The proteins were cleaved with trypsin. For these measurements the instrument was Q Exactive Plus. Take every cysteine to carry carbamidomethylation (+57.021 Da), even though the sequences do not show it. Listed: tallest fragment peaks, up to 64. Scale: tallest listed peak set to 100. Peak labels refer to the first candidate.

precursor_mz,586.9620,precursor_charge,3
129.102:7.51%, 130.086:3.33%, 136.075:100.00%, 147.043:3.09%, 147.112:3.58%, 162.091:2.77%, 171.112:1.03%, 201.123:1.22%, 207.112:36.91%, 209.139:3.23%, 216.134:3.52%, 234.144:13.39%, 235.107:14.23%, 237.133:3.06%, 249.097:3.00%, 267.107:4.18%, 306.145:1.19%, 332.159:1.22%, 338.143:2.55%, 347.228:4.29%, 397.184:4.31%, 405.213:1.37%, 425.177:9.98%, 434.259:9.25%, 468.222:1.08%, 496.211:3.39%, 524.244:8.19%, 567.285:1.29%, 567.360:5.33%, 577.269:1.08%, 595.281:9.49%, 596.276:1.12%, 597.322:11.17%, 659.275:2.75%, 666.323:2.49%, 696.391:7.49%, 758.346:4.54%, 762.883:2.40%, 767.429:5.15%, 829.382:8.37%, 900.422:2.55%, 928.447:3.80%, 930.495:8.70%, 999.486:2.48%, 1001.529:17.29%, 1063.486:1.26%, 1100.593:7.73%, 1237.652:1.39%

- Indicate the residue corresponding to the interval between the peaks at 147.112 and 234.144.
  Measured gap 87.032 versus residue mass 87.032: a match to serine (S).

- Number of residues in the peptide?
  The peptide is 16 residues long.

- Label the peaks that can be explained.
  {"147.112": "y1 +K", "234.144": "y2 +S", "347.228": "y3 +L", "434.259": "y4 +S", "597.322": "y5 +Y", "696.391": "y6 +V", "767.429": "y7 +A", "930.495": "y8 +Y", "1001.529": "y9 +A", "1100.593": "y10 +V", "1237.652": "y11 +H", "762.883": "y14^2 +SAE", "235.107": "b2 +YA", "659.275": "b6", "758.346": "b7 +V", "829.382": "b8 +A", "1063.486": "b10 +YA", "129.102": "y1-H2O", "130.086": "y1-NH3", "216.134": "y2-H2O", "207.112": "a2", "171.112": "internal VA", "201.123": "internal SL", "209.139": "internal HV-CO", "237.133": "internal HV", "249.097": "internal EH-H2O", "267.107": "internal EH", "306.145": "internal AYA", "338.143": "internal AEH", "405.213": "internal VAYA", "425.177": "internal SAEH", "136.075": "imm. Y"}

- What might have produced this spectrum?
    YASAEHVAYAVYSLSK - almost certain

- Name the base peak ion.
  m/z 136.075 represents imm. Y, namely the immonium ion of tyrosine.

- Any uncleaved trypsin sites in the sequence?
  Count: 0.